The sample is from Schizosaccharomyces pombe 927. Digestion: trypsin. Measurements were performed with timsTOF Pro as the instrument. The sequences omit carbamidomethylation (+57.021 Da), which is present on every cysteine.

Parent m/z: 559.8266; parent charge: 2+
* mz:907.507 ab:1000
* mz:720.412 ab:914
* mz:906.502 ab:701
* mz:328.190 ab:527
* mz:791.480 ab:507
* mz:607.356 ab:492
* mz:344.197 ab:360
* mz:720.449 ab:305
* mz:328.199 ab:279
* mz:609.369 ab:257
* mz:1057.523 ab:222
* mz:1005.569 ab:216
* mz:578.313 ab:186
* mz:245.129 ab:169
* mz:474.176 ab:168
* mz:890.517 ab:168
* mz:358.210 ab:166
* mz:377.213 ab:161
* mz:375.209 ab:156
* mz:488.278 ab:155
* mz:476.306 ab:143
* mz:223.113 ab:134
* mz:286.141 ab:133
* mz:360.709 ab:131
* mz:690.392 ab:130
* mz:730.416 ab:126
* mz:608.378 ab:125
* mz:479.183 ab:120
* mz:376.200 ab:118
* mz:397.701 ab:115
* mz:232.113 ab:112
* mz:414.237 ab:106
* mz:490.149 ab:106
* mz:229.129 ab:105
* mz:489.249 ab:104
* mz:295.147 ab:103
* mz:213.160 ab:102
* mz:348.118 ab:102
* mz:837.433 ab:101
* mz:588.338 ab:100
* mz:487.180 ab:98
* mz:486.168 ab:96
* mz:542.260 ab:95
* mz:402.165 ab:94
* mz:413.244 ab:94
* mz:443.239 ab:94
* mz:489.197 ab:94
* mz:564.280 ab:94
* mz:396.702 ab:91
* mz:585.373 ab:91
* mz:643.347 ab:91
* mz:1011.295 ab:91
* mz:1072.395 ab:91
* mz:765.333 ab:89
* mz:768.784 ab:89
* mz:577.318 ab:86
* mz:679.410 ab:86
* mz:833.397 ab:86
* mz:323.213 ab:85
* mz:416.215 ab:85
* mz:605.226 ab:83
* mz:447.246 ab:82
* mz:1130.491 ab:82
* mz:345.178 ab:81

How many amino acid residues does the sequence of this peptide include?
Number of residues: 10.

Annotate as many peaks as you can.
y5+ 607.356; y6+ 720.449; y7+ 791.480; y8+ 906.502; y9+ 1005.569; b2+ 213.160; b3+ 328.190; y2-NH3+ 229.129; internal VDA 286.141

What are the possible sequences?
LVDALFTLAR (0.90)

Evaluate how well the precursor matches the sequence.
Theory gives m/z 559.8320; the error is then -9.7 ppm.

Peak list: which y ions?
y5, y6, y7, y8 and y9.

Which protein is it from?
Uncharacterized AAA domain-containing protein C24B10.10c (SPCC24B10.10c, Q9P7J5), residues 172 to 181.

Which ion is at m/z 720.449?
Peak at m/z 720.449, assigned y6+: the last 6 residues (LFTLAR), charge 1+.